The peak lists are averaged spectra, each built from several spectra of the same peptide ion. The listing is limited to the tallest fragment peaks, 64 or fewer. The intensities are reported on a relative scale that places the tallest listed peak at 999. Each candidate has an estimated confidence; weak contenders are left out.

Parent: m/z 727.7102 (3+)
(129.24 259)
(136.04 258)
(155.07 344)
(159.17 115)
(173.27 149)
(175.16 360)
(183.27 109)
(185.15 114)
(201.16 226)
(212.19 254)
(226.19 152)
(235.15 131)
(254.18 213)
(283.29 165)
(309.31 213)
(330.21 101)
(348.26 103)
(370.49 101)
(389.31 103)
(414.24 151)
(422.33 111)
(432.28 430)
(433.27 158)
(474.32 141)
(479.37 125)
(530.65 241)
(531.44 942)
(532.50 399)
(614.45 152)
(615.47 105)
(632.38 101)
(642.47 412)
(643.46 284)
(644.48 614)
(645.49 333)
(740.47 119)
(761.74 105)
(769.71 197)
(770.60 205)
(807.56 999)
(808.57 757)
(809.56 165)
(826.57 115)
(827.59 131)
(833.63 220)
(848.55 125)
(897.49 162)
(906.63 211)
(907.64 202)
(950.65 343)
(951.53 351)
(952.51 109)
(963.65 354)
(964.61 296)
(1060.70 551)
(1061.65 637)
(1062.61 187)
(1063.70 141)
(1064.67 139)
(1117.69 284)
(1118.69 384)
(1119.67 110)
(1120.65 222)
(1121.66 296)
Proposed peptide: MYHPLPPN[Deamidated]LGPGVYLGAVER [firm]
Calculated mass: 2180.1088 Da; Share of listed intensity explained: 49%; Stretches of unproven order: M1-H3, P4-L5, P7-N8, A17-E19
Interpreted peaks: 136.04 is immonium Y; 175.16 is y1; 370.49 is b6^2; 414.24 is b3-H2O; 432.28 is b3; 433.27 is b3 iso1; 474.32 is y4; 531.44 is y5; 532.50 is y5 iso1; 614.45 is a5; 642.47 is b5; 644.48 is y6; 645.49 is y6 iso1; 769.71 is b14^2; 770.60 is y15^2; 807.56 is y7; 906.63 is y8; 951.53 is b8; 952.51 is b8 iso1; 963.65 is y9; 1060.70 is y10; 1117.69 is y11; 1121.66 is b10

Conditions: Sample origin: Zea mays. Dissociation method: HCD. Fragments were measured at unit resolution, so match them within 0.5 m/z.